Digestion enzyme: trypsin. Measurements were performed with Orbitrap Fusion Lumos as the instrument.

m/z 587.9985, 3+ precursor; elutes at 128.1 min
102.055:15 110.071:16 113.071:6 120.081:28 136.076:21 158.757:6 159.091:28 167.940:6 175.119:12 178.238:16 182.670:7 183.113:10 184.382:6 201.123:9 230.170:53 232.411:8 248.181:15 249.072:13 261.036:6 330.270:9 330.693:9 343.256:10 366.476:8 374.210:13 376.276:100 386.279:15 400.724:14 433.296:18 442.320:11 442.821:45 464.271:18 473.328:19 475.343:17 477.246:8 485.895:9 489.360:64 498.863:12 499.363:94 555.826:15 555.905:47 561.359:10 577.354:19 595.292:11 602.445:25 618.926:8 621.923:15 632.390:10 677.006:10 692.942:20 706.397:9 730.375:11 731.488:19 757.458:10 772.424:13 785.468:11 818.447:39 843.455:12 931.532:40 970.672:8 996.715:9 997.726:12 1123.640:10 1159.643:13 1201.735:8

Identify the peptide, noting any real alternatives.
1. [+229.1629]-K[+229.1629]ALLLLC[+57.0215]GGEDD	0.98

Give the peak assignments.
102.055: imm. E
230.170: whole tag
249.072: y(2)+
386.279: b(3)++
442.821: b(4)++
499.363: b(5)++
555.905: b(6)++
692.942: b(9)++
757.458: b(10)++
997.726: b(5)+